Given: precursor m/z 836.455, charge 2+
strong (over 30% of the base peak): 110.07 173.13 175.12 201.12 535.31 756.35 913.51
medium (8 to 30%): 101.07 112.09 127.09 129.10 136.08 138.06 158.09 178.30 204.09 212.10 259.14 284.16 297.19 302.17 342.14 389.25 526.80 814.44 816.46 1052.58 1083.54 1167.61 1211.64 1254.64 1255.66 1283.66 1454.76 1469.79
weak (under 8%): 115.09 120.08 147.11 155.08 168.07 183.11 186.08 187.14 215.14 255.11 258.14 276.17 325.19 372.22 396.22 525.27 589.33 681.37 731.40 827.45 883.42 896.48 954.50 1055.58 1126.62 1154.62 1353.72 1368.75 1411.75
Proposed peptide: TVTVSDRPGGIAELTR (0.99)
Modified residues: none | Elemental formula: C70H122N22O25 | Calculated mass: 1670.8951 Da | Explained intensity: 67% | Protein: L-serine deaminase (O3P69_003693, A0AAW0UG80) | Position in protein: 311-326 | Neutral mass: 1670.895 Da | Stretches of unproven order: T1-V2, V4-D6, G9-I11
Ions assigned: {"Imm-R-NH3": 112.09, "internal-PG-CO": 127.09, "internal-PG": 155.08, "y1-NH3+": 158.09, "a2+": 173.13, "y1+": 175.12, "b2-H2O+": 183.11, "internal-LT-CO": 187.14, "b2+": 201.12, "internal-PGG": 212.10, "internal-LT": 215.14, "y2-NH3+": 259.14, "y2+": 276.17, "b3-H2O+": 284.16, "b3+": 302.17, "internal-PGGI": 325.19, "y3-NH3+": 372.22, "y3+": 389.25, "internal-PGGIA": 396.22, "internal-PGGIAE": 525.27, "y10-NH3++": 526.80, "y10++": 535.31, "y5+": 589.33, "y8+": 816.46, "parent-H2O++": 827.45, "y9-NH3+": 896.48, "y9+": 913.51, "y10-NH3+": 1052.58, "a12+": 1126.62, "b12+": 1154.62, "y11-NH3+": 1167.61, "y12-NH3+": 1254.64, "a13+": 1255.66, "b13+": 1283.66, "y13-NH3+": 1353.72, "y14-NH3+": 1454.76}

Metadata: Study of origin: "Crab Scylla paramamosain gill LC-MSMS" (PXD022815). The biological material was derived from Scylla paramamosain. Proteolysis: trypsin. Data were collected with HCD fragmentation on Orbitrap Fusion Lumos.